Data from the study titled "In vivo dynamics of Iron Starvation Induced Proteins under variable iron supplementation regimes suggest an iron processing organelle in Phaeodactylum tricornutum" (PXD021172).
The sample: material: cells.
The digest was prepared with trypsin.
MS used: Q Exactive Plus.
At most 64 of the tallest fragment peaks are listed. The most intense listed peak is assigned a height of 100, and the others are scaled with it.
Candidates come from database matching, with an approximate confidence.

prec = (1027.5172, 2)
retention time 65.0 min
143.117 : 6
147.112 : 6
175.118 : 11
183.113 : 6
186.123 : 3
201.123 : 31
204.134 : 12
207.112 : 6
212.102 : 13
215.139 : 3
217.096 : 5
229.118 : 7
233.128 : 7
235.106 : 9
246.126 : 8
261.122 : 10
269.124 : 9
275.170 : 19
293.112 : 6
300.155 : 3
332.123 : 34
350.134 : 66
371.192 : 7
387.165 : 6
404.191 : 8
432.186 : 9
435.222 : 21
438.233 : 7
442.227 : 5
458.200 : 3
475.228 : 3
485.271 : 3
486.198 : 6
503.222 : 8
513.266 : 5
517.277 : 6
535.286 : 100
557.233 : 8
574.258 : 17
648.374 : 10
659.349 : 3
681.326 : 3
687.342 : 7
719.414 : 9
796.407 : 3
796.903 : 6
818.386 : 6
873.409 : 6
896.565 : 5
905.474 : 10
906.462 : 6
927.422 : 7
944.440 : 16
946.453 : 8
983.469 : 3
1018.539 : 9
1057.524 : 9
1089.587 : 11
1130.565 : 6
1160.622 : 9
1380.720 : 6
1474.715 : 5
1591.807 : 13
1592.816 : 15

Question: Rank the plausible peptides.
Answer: FSDIPNGYAAIE(cam)AIPYAGK
Certainty: fairly high, 90%

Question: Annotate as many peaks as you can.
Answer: 147.112 [y1], 186.123 [y2-H2O], 201.123 [internal DI-CO], 204.134 [y2], 207.112 [a2], 212.102 [internal PN], 217.096 [b2-H2O], 229.118 [internal DI], 233.128 [internal PY-CO], 235.106 [b2], 261.122 [internal PY], 269.124 [internal PNG], 275.170 [y3], 300.155 [internal IE(cam)], 332.123 [b3-H2O], 350.134 [b3], 371.192 [internal AIE(cam)], 432.186 [internal PNGY], 438.233 [y4], 442.227 [internal AAIE(cam)], 503.222 [internal PNGYA], 535.286 [y5], 574.258 [internal PNGYAA], 648.374 [y6], 719.414 [y7], 796.407 [y15++], 905.474 [y8], 1018.539 [y9], 1089.587 [y10], 1160.622 [y11], 1380.720 [y13], 1591.807 [y15], 1592.816 [y15 iso1]

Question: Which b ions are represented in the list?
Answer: b2 and b3.

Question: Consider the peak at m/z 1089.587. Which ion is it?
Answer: Ion: y10. m/z: 1089.587. Corresponds to the last 10 residues (AIEAIPYAGK), charge 1+.